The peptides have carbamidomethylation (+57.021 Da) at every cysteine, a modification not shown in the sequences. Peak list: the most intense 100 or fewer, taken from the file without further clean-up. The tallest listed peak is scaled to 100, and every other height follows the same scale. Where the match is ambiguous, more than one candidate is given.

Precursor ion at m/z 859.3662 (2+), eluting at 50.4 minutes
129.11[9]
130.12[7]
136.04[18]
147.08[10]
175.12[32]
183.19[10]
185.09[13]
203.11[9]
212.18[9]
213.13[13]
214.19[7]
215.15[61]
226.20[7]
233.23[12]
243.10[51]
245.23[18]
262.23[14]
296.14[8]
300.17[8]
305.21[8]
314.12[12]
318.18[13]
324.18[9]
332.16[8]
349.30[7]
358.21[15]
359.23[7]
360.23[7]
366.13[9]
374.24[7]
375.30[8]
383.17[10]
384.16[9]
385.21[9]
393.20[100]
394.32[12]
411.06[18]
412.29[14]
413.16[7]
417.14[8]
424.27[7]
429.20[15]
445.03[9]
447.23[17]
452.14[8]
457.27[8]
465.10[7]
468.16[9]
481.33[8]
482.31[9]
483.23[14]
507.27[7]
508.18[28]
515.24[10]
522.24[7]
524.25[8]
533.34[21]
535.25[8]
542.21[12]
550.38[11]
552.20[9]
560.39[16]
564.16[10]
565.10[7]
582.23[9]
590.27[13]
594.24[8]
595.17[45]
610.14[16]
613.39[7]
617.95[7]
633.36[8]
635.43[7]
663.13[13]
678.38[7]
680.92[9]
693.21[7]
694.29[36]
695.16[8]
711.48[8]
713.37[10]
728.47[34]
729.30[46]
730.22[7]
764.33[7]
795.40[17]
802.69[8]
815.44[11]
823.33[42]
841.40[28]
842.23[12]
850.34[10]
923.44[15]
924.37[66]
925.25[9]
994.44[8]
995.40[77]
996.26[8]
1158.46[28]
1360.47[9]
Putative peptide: IEDSDYATEVSN(+0.98)MSR (confident)
Mods: deamidation on N12
Formula: C69H108N18O31S
Theoretical neutral mass: 1716.7149 Da
Error: +1.7 ppm
Stretches of unproven order: I1-E2
Peak identities: 393.20 y3, 995.40 y9, 924.37 y8, 215.15 a2, 243.10 b2, 729.30 y13-18^2, 595.17 y5, 823.33 y7, 694.29 y6, 175.12 y1, 508.18 y4, 1158.46 y10, 136.04 immonium Y, 358.21 b3, 262.23 y2, 394.32 y3+i, 542.21 b5-18, 850.34 prec-18^2, 925.25 y8+i, 1360.47 y12, 445.03 b4, 680.92 y12^2, 996.26 y9+i, 417.14 a4, 695.16 y6+i, 375.30 y3-18

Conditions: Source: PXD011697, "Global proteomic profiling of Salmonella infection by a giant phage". Source species: Salmonella phage SPN3US. Sample conditions: material: cells; medium: M9CA medium with glucose. Proteins were digested with trypsin. These spectra were measured on Orbitrap Fusion Lumos. Fragment m/z values are accurate only to about 0.5.